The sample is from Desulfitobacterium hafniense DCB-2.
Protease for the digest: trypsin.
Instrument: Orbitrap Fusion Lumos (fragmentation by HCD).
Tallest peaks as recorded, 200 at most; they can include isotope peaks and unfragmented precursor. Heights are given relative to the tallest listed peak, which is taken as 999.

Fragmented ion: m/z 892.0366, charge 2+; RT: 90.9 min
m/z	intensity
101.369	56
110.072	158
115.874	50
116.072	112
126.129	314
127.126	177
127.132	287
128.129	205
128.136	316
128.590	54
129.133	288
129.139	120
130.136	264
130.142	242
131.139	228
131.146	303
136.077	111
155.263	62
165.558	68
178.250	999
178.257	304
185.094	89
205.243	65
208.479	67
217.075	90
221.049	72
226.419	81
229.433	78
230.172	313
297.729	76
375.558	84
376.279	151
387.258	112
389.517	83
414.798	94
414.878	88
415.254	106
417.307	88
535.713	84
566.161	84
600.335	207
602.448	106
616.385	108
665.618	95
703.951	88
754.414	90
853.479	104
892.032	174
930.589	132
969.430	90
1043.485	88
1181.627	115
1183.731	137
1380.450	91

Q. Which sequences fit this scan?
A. (tmt)-GQANPGVVNDLLK(tmt)
Certainty: 0.99

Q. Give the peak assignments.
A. 126.129 tag reporter, 127.126 tag reporter, 127.132 tag reporter, 128.129 tag reporter, 128.136 tag reporter, 129.133 tag reporter, 129.139 tag reporter, 130.136 tag reporter, 130.142 tag reporter, 131.139 tag reporter, 131.146 tag reporter, 230.172 cleaved tag, 376.279 y1+, 387.258 a2+, 415.254 b2+, 600.335 b4+, 602.448 y3+, 754.414 b6+, 853.479 b7+, 892.032 p++, 930.589 y6+, 1181.627 b10+, 1183.731 y9+

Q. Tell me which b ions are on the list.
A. b2, b4, b6, b7 and b10.